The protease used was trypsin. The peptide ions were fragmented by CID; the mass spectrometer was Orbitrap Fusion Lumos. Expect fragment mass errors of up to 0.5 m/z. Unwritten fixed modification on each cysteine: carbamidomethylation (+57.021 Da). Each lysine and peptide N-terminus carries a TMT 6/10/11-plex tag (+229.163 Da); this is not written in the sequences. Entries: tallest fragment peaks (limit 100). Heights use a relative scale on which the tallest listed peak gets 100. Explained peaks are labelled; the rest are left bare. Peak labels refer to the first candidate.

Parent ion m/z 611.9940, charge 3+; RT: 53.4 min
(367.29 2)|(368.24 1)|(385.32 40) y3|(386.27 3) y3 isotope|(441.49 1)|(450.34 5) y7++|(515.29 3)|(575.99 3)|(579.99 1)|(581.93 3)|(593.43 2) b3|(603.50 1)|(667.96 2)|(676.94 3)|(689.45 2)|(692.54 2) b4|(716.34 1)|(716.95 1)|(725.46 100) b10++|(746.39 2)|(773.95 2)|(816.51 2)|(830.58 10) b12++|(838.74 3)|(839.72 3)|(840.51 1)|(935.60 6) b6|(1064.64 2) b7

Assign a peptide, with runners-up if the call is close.
ISYVQDENRDPIR, near certain

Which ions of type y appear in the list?
y3 and y7.

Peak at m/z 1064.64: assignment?
m/z 1064.64 is assigned as b7, that is, the first 7 residues (ISYVQDE), charge 1+.